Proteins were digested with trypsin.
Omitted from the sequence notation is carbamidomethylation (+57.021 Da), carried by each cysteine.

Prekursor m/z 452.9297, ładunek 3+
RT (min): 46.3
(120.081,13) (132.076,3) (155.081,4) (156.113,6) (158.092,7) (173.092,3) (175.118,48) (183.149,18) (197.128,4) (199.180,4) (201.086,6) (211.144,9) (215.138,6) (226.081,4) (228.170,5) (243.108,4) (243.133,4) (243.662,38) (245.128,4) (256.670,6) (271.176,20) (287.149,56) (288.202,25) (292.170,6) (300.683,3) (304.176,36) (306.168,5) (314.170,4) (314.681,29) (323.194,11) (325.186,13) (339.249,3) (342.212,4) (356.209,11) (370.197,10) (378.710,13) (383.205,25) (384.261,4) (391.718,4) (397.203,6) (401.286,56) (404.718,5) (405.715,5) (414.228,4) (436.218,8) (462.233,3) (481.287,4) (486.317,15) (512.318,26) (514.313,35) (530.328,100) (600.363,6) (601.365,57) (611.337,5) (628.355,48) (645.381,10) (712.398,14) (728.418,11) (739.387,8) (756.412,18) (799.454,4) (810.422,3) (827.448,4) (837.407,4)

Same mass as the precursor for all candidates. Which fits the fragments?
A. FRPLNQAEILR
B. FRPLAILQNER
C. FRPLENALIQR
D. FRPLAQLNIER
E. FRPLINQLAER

A. Matches among the b and y ions: 13 for A, 3 for B, 3 for C, 3 for D and 3 for E.

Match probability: 0.99
Peaks accounted for:
- Imm-F, 120.081
- y1-NH3, 158.092
- internal AE-CO, 173.092
- y1, 175.118
- internal PL-CO, 183.149
- internal AE, 201.086
- internal PL, 211.144
- internal EI-CO, 215.138
- internal NQ, 243.108
- internal EI, 243.133
- y2-NH3, 271.176
- b2-NH3, 287.149
- y2, 288.202
- b2, 304.176
- b5-NH3 2+, 306.168
- internal AEI, 314.170
- b5 2+, 314.681
- internal PLN, 325.186
- y6-H2O 2+, 356.209
- b6-NH3 2+, 370.197
- b6 2+, 378.710
- y3-NH3, 384.261
- y3, 401.286
- b7-NH3 2+, 405.715
- b7 2+, 414.228
- internal RPLN, 481.287
- a4, 486.317
- y4-H2O, 512.318
- b4, 514.313
- y4, 530.328
- a5, 600.363
- y5, 601.365
- b5, 628.355
- y6-NH3, 712.398
- a6, 728.418
- b6-NH3, 739.387
- b6, 756.412
- a7, 799.454
- b7-NH3, 810.422
- b7, 827.448